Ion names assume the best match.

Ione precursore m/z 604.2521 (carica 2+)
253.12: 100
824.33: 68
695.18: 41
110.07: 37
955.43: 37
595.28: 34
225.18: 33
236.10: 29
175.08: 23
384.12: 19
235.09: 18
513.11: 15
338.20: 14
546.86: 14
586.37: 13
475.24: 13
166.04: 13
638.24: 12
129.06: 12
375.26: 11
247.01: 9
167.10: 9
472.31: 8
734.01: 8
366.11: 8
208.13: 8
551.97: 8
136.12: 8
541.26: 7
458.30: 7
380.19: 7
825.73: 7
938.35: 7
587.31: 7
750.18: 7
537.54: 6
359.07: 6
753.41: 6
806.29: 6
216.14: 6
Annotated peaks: imm H 110.07, imm Y 136.12, y1 175.08, a2 225.18, b2-H2O 235.09, b2 253.12, y2 338.20, b3-H2O 366.11, b3 384.12, y3-NH3 458.30, y3 475.24, b4 513.11, y8 2+ 546.86, parent-H2O 2+ 595.28, y4 638.24, y5 695.18, y6-H2O 806.29, y6 824.33, y7-NH3 938.35, y7 955.43
Proposed sequence: DHMEGYHYR (99%)
Mods: none
Molecular formula: C52H70N16O16S
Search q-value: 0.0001

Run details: The proteins had been digested by trypsin. The measurements were made on Orbitrap Fusion Lumos. Fragment masses are of low resolution, good to about 0.5 m/z.